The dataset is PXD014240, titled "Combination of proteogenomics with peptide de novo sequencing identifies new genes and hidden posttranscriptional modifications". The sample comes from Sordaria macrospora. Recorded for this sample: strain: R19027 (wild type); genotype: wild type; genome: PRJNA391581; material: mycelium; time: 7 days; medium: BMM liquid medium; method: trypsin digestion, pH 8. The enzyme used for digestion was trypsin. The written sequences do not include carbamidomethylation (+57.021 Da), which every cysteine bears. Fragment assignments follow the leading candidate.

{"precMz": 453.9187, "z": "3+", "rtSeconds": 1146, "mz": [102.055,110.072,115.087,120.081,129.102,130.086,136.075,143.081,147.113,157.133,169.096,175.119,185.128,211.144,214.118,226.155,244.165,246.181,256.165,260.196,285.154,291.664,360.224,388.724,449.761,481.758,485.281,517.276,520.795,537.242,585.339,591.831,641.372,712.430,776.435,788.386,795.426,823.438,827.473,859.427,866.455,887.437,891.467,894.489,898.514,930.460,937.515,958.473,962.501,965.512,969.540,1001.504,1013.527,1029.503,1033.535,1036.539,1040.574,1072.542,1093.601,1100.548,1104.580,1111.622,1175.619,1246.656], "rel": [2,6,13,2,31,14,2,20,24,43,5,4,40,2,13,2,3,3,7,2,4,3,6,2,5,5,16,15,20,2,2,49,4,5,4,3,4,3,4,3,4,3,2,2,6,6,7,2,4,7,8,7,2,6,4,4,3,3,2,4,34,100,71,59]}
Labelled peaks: int(AA-CO) 115.09, y1-H2O 129.10, y1-NH3 130.09, int(AA) 143.08, y1 147.11, a2 157.13, b2 185.13, int(AAA) 214.12, y2 246.18, b3 256.17, int(AAAA) 285.15, y4 360.22, y7^2 388.72, y9-CH4SO^2 449.76, y9^2 481.76, y10-CH4SO^2 485.28, y10^2 517.28, y8-CH4SO 827.47, y8 891.47, y9-CH4SO 898.51, y9 962.50, y10-CH4SO 969.54, y11 1104.58, y12-CH4SO 1111.62, y12 1175.62, y13 1246.66
Candidates: {"IAAAAADRIM[Oxidation]GGVK": "very strong"}
Mods: oxidation on M10
Calculated monoisotopic mass: 1358.7340 Da
Error: +0.2 ppm
Explained intensity: 74%
Cleavages seen: 10 of 13
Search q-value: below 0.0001
Protein: Uncharacterized protein (SMACR_02856, A0A8S8ZPR3)